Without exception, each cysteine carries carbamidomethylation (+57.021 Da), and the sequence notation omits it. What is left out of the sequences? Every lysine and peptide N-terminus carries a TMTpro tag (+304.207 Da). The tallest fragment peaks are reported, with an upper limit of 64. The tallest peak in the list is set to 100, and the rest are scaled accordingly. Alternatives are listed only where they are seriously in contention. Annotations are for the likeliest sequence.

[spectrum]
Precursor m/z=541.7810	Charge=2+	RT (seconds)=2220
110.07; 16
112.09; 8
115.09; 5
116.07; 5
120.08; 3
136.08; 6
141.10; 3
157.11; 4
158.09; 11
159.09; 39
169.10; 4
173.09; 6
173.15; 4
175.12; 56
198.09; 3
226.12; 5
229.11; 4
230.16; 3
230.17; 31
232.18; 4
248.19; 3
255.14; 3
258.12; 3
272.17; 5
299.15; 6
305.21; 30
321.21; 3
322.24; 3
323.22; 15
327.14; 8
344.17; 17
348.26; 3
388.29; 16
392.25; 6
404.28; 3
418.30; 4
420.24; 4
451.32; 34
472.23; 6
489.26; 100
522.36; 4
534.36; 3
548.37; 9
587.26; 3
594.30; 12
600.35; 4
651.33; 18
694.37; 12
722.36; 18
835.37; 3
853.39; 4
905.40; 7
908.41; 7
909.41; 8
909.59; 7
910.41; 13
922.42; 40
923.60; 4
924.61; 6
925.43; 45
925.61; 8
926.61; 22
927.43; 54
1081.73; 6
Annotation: y4 = 489.26; y1 = 175.12; imm. W = 159.09; whole tag = 305.21; b4 = 651.33; b5 = 722.36; y2-NH3 = 344.17; a5 = 694.37; b3 = 594.30; y1-NH3 = 158.09; imm. R-NH3 = 112.09; b1 = 392.25; y4-NH3 = 472.23; y1-H2O = 157.11; y5-NH3 = 587.26
Assignment: SSDGAWR (high)
PTMs: only the fixed ones
Precursor error: -0.2 ppm
Matched intensity: 42%
Backbone bonds with an ion: 5 of 6
From protein: Protein misato homolog 1 (Msto1, Q2YDW2)
Neutral mass: 1081.547 Da
Stretches of unproven order: S2-D3

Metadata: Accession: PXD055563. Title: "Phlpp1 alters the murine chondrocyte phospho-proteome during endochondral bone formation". The biological material was derived from Mus musculus. Sample conditions: material: chondrocytes; extract: total protein (unenriched); fraction: 07. Cleaved with trypsin. Which instrument? Orbitrap Fusion Lumos.